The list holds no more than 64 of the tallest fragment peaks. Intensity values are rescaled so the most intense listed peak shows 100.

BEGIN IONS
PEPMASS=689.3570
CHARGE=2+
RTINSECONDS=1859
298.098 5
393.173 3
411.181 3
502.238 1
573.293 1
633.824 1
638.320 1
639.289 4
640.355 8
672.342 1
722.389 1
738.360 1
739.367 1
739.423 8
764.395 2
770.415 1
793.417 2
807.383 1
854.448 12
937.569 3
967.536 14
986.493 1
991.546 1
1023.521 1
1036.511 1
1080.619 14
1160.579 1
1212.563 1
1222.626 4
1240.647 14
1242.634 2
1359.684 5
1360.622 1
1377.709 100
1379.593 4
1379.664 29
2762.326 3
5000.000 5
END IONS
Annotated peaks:
298.10	b(2)
393.17	b(3)-H2O
411.18	b(3)
639.29	b(5)
640.36	y(6)
722.39	y(7)-NH3
738.36	b(6)
739.42	y(7)
807.38	b(7)-H2O
854.45	y(8)
967.54	y(9)
1080.62	y(10)
1222.63	y(11)-H2O
1240.65	y(11)
1377.71	precursor
Interpretation: HC[Carbamidomethyl]ILDVSGHAIR - secure, 99%
Modified residues: carbamidomethylation on C2 | Elemental formula: C58H96N20O17S | Precursor mass error: +0.8 ppm | Intensity explained: 73% | Bonds covered: 6 of 11 | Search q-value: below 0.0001 | Measured neutral mass: 1376.699 Da | Residues whose order the peaks leave open: S7-R12

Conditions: The specimen is from Adineta vaga. The sample: material: whole animal soluble protein extract. The proteins were cleaved with trypsin. For these measurements the instrument was timsTOF Pro.